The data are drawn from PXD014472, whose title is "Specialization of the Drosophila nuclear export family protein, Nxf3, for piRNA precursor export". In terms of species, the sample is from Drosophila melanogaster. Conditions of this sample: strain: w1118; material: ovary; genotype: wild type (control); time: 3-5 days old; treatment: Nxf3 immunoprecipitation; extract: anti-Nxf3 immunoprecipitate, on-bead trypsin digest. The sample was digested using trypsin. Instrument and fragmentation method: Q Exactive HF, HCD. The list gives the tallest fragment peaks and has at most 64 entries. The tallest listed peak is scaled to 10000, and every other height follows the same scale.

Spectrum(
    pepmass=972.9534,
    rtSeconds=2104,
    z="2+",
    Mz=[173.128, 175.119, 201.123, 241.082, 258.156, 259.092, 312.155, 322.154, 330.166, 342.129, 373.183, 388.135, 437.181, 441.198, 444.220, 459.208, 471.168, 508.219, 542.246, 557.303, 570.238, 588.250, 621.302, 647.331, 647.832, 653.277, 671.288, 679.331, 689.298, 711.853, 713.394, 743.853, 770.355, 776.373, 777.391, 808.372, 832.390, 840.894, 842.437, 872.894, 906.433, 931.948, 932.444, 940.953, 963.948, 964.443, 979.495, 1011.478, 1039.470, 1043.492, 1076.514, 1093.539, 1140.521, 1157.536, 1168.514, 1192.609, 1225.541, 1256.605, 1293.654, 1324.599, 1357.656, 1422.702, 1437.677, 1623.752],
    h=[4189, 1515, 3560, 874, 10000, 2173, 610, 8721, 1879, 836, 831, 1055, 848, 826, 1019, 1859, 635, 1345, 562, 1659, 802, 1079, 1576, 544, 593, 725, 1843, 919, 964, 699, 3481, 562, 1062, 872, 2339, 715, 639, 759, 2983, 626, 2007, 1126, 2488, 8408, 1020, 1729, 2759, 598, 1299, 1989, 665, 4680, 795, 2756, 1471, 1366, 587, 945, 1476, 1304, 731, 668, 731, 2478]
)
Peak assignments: y1 = 175.12 | y2 = 322.15 | y3 = 437.18 | y4 = 508.22 | y5 = 621.30 | y7 = 777.39 | y8 = 906.43 | y9 = 1043.49 | y10 = 1157.54 | y11 = 1256.61 | y12 = 1357.66 | y12++ = 679.33 | y13++ = 743.85 | y14++ = 808.37 | y15++ = 872.89 | b2 = 201.12 | b3 = 330.17 | b4 = 459.21 | b5 = 588.25 | b6 = 689.30 | b9 = 1039.47 | b10 = 1168.51 | b11 = 1225.54 | b12 = 1324.60 | b13 = 1437.68 | b15 = 1623.75 | y2-CH4SO = 258.16 | y3-CH4SO = 373.18 | y4-CH4SO = 444.22 | y5-CH4SO = 557.30 | y7-CH4SO = 713.39 | y8-CH4SO = 842.44 | y9-CH4SO = 979.50 | y10-CH4SO = 1093.54 | y11-CH4SO = 1192.61 | y12-CH4SO = 1293.65 | y12-CH4SO++ = 647.33 | y13-CH4SO = 1422.70 | y13-CH4SO++ = 711.85 | y14-CH4SO++ = 776.37 | y15-CH4SO++ = 840.89 | b3-H2O = 312.16 | b4-H2O = 441.20 | b5-H2O = 570.24 | b6-H2O = 671.29 | b7-H2O = 770.36 | a2 = 173.13 | a9 = 1011.48 | a10 = 1140.52 | precursor-CH4SO++ = 940.95 | precursor-H2O++ = 963.95 | precursor-NH3++ = 964.44 | int(EE-H2O) = 241.08 | int(EE) = 259.09 | int(EEE) = 388.14 | y12-CH4SO++ isotope = 647.83
First choice: SLEEETVNHEGVLADM(+15.99)R (0.99)
Calculated mass: 1943.8895 Da; Residues whose order the peaks leave open: S1-L2